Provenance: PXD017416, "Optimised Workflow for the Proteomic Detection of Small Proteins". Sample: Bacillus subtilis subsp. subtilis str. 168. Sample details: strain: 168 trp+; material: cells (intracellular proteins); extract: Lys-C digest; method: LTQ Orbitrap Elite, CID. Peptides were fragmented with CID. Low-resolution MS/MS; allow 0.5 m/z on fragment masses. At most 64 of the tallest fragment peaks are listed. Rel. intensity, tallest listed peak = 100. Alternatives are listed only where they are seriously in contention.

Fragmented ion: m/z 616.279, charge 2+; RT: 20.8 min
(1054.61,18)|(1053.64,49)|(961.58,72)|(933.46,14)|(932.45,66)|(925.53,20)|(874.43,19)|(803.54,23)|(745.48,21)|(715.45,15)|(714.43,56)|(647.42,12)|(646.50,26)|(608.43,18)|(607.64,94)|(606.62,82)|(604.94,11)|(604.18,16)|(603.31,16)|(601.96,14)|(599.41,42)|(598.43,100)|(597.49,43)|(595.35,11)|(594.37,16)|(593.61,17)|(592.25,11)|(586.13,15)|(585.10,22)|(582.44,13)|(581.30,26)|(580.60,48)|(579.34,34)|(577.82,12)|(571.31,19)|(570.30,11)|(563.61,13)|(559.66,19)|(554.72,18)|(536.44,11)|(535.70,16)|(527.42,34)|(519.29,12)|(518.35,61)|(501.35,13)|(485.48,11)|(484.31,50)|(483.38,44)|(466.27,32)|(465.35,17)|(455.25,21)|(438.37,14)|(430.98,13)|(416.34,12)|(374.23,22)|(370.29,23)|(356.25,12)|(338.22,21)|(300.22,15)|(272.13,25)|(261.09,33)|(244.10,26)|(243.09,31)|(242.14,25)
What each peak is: y4+ = 518.35; y6+ = 803.54; y7+ = 932.45; b2+ = 300.22; b5+ = 714.43; b7+ = 925.53; b8+ = 1053.64; b8++ = 527.42; precursor-H2O++ = 607.64; y4+ M+1 = 519.29; b5+ M+1 = 715.45; y7+ M+1 = 933.46; b8+ M+1 = 1054.61
Likeliest peptide: LWEREPNQC[Carbamidomethyl] [secure]
Mods: carbamidomethylation on C9
Monoisotopic mass: 1230.5452 Da
Explained intensity: 27%
Backbone bonds with an ion: 5 of 8
From protein: Adenosine 5'-phosphosulfate reductase 1 (cysH, P94498)
Position in protein: 112-120
Taxon: Bacillus subtilis
Order not fixed by the main ion series: L1-W2, R4-E5, P6-N7